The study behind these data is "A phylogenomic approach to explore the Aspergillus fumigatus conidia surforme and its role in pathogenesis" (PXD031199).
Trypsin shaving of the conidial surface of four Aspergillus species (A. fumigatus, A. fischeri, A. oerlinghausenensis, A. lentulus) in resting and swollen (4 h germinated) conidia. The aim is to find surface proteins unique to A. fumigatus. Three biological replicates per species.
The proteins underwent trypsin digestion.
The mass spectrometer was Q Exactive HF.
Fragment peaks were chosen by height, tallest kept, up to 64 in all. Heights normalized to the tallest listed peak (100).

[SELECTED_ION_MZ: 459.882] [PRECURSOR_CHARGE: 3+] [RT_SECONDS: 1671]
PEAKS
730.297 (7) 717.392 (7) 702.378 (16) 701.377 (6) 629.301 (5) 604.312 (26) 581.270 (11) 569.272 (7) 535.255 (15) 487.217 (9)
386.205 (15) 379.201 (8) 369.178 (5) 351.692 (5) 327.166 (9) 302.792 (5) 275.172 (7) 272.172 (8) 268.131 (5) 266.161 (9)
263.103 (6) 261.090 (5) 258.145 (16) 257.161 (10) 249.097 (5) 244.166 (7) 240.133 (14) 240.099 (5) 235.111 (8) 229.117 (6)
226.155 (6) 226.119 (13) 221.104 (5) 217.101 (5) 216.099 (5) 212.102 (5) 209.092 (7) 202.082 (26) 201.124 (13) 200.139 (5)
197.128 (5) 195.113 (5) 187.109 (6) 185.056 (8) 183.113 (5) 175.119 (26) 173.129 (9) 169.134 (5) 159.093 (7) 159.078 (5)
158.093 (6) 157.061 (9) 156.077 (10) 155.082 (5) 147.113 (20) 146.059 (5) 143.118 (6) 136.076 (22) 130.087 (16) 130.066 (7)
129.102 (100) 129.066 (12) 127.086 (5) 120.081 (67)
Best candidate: NKEDAGDLMEQK
Conf.: 90%
Other possibilities: nothing close
Modified residues: none
Formula: C55H92N16O23S
Calculated monoisotopic mass: 1376.6242 Da
Intensity explained: 32%
Cleavages seen: 5 of 11
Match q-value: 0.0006
Neutral mass: 1376.624 Da
Fragment matches: y1-H2O (129.102); y1-NH3 (130.087); y1 (147.113); b2-NH3 (226.119); y2-H2O (257.161); y2-NH3 (258.145); y4++ (268.131); y2 (275.172); y3-H2O (386.205); b4 (487.217); y4 (535.255); b7 (730.297)